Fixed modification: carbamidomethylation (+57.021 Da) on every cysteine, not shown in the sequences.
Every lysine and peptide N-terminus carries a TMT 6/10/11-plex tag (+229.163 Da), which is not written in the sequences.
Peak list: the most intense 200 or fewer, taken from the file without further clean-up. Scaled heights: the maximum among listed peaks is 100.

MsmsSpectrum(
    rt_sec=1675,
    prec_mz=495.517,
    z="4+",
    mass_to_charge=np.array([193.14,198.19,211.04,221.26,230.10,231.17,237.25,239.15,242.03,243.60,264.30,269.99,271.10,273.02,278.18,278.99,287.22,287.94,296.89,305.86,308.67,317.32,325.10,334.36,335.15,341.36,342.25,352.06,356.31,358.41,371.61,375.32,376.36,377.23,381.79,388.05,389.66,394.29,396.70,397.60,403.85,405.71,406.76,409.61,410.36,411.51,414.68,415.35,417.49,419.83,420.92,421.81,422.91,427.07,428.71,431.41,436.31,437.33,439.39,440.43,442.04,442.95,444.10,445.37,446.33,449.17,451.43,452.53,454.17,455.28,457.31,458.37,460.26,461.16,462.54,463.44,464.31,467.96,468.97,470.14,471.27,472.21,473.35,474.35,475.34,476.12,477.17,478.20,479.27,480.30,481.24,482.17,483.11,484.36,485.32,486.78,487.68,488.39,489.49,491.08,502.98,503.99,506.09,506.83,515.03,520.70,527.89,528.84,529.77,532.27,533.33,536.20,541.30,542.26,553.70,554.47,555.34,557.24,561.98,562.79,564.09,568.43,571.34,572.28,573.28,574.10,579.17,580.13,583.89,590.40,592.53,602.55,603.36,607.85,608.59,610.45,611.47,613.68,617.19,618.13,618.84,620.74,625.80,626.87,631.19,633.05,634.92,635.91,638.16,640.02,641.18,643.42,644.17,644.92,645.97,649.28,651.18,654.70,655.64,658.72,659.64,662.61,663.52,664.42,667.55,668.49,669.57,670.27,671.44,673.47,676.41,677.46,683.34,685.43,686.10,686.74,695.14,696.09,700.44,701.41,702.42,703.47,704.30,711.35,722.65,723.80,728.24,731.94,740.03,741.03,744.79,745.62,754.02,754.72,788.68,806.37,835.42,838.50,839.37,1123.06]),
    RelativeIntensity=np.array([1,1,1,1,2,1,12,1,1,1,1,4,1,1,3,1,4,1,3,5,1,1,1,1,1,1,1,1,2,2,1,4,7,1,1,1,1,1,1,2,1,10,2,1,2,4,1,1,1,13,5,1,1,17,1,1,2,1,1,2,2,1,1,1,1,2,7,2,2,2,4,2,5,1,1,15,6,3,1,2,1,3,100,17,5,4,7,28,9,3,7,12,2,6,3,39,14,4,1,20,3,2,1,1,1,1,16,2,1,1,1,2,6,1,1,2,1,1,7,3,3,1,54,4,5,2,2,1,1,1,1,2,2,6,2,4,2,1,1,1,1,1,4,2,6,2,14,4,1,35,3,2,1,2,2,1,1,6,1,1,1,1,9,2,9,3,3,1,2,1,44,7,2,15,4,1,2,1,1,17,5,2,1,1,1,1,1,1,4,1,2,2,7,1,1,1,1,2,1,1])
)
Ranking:
* QQSQHSSQQTHPK: very strong
Calculated mass: 1978.0386 Da
Intensity explained: 41%
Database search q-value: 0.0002
Protein match: Enhancer of polycomb homolog 2 (EPC2, Q52LR7)
Location: 605-617
Species: Homo sapiens
Measured neutral mass: 1978.039 Da
Assignments:
473.35	y2
676.41	b10-H2O++
640.02	y9++
491.08	precursor-H2O++++
474.35	y2 13C
701.41	b4
427.07	y9+++
527.89	y7++
463.44	b6++
685.43	b10++
634.92	b9++
419.83	b5++
237.25	y2++
376.36	y1
484.36	y6++
573.28	b3
702.42	b4 13C
610.45	y3
574.10	b3 13C
611.47	y3 13C
377.23	y1 13C

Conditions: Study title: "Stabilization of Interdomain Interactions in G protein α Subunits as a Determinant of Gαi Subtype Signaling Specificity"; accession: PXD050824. Sample organism: Homo sapiens. On-bead tryptic digestion of proximity-labeled proteins, TMT 11-plex labeling, high-pH reversed-phase fractionation into eight fractions; nanoLC C18 50 cm, Orbitrap Fusion with multinotch SPS-MS3 quantitation. Digestion was done with trypsin. Recorded with CID fragmentation (instrument: Orbitrap Fusion). Expect fragment mass errors of up to 0.5 m/z.